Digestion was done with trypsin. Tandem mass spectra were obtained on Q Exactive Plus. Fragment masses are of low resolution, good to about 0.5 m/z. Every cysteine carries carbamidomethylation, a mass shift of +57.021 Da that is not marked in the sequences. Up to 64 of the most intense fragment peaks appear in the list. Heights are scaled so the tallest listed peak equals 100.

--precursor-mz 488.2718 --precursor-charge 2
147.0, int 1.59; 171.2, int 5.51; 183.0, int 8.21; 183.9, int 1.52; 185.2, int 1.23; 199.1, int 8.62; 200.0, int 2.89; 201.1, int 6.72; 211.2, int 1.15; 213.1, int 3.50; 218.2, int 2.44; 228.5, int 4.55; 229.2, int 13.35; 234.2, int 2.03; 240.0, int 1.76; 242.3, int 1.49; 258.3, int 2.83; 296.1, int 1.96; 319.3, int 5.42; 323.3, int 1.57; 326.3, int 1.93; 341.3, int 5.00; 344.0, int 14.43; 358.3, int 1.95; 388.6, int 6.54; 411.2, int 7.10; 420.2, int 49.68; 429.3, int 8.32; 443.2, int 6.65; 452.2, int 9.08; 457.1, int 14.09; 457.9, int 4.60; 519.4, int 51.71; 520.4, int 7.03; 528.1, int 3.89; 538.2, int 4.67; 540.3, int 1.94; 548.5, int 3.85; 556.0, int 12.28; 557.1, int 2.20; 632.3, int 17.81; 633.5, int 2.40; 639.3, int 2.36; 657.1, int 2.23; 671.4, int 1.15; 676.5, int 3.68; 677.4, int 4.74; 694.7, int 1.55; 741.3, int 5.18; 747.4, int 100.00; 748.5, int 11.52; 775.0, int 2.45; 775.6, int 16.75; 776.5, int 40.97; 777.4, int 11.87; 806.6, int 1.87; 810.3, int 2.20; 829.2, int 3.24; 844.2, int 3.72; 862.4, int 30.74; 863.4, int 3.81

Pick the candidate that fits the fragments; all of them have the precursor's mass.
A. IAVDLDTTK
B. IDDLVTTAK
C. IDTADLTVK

B

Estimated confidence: confident, 99%
Annotation: 218.2 [y_2] | 229.2 [b_2] | 319.3 [y_3] | 344.0 [b_3] | 420.2 [y_4] | 429.3 [a_4] | 457.1 [b_4] | 519.4 [y_5] | 520.4 [y_5+i] | 538.2 [b_5-H2O] | 632.3 [y_6] | 633.5 [y_6+i] | 639.3 [b_6-H2O] | 657.1 [b_6] | 747.4 [y_7] | 748.5 [y_7+i] | 862.4 [y_8] | 863.4 [y_8+i]